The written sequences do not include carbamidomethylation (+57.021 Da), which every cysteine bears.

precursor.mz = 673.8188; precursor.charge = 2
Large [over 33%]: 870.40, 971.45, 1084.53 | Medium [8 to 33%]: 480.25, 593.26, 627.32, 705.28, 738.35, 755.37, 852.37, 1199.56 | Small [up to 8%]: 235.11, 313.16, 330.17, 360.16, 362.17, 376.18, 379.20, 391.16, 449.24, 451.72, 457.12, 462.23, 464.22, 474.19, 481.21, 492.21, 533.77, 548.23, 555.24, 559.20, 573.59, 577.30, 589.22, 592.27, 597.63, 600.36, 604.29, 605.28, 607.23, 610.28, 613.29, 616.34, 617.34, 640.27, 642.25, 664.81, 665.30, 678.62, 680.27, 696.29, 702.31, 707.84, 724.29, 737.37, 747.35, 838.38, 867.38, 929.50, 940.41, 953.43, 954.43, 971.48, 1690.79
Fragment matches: y3 +MTK = 379.20; y4 +T = 480.25; y5 +F = 627.32; y6 +Q = 755.37; y7 +D = 870.40; y8 +T = 971.45; y9 +I = 1084.53; y10 +D = 1199.56; b3 +FDI = 376.18; b5 +TD = 592.27; b7 +QF = 867.38; y3-NH3 = 362.17; y5-NH3 = 610.28; y6-H2O = 737.37; y6-NH3 = 738.35; y8-H2O = 953.43; y8-NH3 = 954.43; y9-H2O++ = 533.77; b6-H2O = 702.31; a2 = 235.11; parent-H2O++ = 664.81; parent-NH3++ = 665.30; int DIT = 330.17; int DQF = 391.16; int FTMT = 481.21; int TDQF = 492.21
Peptide: FDITDQFTMTK
Confidence: 99%
Error: +0.5 ppm; Intensity explained: 67%; Bond coverage: 8 of 10; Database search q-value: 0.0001; From protein: Secreted protein (LOC123726114, A0ABM3CPU3); Protein positions: 147-157; Neutral mass: 1345.623 Da; Order taken from the database: M9-K11

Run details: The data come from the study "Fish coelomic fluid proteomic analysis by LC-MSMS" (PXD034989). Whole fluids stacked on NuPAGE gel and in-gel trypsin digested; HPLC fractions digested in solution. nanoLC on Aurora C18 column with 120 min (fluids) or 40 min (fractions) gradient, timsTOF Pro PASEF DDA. Digestion: trypsin. The instrument in this experiment was timsTOF Pro.